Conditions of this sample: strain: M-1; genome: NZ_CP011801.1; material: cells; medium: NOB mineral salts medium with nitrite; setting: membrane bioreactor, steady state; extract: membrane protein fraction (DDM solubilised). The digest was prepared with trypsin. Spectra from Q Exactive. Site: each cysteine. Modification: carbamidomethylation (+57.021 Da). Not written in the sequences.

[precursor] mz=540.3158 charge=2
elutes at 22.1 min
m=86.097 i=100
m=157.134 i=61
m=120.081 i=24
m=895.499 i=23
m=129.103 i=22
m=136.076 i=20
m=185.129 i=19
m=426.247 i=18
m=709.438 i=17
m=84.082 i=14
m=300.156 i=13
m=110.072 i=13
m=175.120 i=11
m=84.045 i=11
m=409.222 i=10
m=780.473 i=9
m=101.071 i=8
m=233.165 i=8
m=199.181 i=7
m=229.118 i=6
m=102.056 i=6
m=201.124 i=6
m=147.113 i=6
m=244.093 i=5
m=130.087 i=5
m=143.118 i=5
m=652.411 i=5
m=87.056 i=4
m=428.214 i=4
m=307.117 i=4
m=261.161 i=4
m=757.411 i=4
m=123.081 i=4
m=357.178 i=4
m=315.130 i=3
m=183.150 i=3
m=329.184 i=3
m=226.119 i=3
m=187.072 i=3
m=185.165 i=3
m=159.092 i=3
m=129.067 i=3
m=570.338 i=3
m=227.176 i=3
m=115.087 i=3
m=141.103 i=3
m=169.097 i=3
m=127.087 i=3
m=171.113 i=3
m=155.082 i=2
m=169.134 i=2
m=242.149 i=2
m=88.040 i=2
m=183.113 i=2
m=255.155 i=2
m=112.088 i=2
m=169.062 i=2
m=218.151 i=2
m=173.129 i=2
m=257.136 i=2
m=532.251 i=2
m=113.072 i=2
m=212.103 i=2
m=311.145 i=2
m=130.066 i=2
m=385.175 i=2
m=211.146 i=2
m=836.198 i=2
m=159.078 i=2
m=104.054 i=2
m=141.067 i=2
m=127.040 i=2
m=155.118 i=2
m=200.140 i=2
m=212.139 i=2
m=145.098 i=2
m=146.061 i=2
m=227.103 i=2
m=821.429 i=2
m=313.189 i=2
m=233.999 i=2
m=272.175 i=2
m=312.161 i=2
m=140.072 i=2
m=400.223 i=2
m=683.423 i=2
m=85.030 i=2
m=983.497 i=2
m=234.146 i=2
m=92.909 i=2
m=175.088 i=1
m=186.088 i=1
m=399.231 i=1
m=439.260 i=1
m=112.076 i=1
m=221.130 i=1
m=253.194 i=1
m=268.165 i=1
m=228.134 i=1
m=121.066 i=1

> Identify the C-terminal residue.
R = arginine.

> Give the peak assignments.
y1 at 175.12; y2 at 272.18; y4 at 426.25; y6 at 652.41; y7 at 709.44; y8 at 780.47; y9 at 895.50; b2 at 185.13; b3 at 300.16; b5 at 428.21; y4-NH3 at 409.22; a2 at 157.13; int(AG-CO) at 101.07; int(PG-CO) at 127.09; int(AG) at 129.07; int(GI-CO) at 143.12; int(PG) at 155.08; int(DA-CO) at 159.08; int(GI) at 171.11; int(LP-CO) at 183.15; int(DA) at 187.07; int(IL-CO) at 199.18; int(ID-CO) at 201.12; int(LP) at 211.15; int(IL) at 227.18; int(ID) at 229.12; int(AGI) at 242.15; int(DAG) at 244.09; int(LPG) at 268.17; int(IDAG) at 357.18; immonium L/I at 86.10; immonium D at 88.04; immonium R-NH3 at 112.09

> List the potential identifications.
AIDAGILPGPR - 99%

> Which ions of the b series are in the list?
b2, b3 and b5.

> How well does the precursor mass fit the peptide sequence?
Taking 540.3140 as the calculated m/z, the error equals +3.3 ppm.

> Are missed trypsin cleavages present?
It has none.

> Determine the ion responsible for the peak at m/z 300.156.
Identity of m/z 300.156: b3 - the first 3 residues (AID), charge 1+.